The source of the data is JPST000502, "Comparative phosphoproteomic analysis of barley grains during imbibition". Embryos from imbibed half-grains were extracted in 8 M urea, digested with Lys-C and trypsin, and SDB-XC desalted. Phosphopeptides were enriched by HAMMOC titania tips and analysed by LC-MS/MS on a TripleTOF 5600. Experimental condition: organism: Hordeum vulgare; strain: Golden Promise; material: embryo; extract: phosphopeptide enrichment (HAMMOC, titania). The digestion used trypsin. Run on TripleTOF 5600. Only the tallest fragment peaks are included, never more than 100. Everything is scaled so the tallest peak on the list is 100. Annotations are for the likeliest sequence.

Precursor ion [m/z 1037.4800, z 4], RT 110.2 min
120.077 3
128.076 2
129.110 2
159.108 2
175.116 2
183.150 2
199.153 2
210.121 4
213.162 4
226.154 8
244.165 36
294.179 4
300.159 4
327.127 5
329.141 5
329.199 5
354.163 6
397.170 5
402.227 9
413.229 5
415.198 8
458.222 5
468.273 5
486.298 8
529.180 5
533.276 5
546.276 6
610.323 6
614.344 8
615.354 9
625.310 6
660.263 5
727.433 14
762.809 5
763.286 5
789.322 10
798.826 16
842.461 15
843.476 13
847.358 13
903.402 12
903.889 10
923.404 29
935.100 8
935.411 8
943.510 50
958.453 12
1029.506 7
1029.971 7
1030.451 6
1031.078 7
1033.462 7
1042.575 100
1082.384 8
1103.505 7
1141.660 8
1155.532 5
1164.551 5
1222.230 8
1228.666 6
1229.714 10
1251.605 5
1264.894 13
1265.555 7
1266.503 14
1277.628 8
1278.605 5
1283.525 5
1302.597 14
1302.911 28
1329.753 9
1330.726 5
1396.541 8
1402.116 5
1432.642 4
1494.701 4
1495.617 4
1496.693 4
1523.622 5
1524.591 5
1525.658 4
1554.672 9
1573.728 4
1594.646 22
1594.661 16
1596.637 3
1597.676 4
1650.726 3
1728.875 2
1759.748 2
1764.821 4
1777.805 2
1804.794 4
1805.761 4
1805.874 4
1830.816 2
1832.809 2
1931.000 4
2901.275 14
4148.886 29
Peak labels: 244.165: y2, 486.298: y4, 614.344: y5, 727.433: y6, 842.461: y7, 943.510: y8, 1042.575: y9, 1141.660: y10, 1228.666: y11, 1029.506: y19++, 1082.384: b7, 1266.503: b9, 1523.622: b11, 1594.646: b12, 1804.794: b14, 226.154: y2-H2O, 468.273: y4-H2O, 413.229: y7-NH3++, 789.322: b12-NH3++, 1495.617: a11, 327.127: int PDN, 458.222: int TDLQ
Candidate peptides:
1. SRDC(gsh)TVDLAEQAPLPTSEPDNSDATSVVTDLQELPK	0.35
Measured neutral mass: 4145.891 Da